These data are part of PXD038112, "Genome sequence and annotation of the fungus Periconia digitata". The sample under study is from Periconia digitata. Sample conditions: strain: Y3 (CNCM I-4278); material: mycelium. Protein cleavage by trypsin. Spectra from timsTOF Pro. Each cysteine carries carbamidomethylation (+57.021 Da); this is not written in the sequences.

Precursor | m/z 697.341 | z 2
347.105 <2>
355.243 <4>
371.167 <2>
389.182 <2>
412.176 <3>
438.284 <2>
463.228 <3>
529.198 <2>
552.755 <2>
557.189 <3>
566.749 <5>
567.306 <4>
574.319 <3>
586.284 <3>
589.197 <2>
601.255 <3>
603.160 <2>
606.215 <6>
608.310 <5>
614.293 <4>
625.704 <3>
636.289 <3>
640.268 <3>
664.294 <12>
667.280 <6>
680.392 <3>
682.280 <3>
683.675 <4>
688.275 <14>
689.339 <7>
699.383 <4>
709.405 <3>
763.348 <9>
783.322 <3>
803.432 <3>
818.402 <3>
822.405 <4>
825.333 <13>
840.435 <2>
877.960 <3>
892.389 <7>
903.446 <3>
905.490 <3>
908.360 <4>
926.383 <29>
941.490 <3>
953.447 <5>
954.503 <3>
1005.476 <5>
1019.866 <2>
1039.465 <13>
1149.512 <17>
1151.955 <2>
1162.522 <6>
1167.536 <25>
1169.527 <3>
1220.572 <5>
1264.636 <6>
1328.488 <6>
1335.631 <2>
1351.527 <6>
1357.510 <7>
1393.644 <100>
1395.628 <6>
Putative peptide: LIQITEGGEDYR (highly likely, 90%)
PTMs: none
Formula: C60H96N16O22
Theoretical neutral mass: 1392.6885 Da
Intensity explained: 18%
Bonds covered: 4 of 11
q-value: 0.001
Protein: WD40 repeat-like protein (PDIGIT_LOCUS1128, A0A9W4U2B1)
Residues: 303-314
Observed mass: 1392.667 Da
Peak identities:
- 825.333: y7+
- 926.383: y8+
- 1039.465: y9+
- 941.490: b9+
- 1149.512: y10-H2O+
- 680.392: b6-H2O+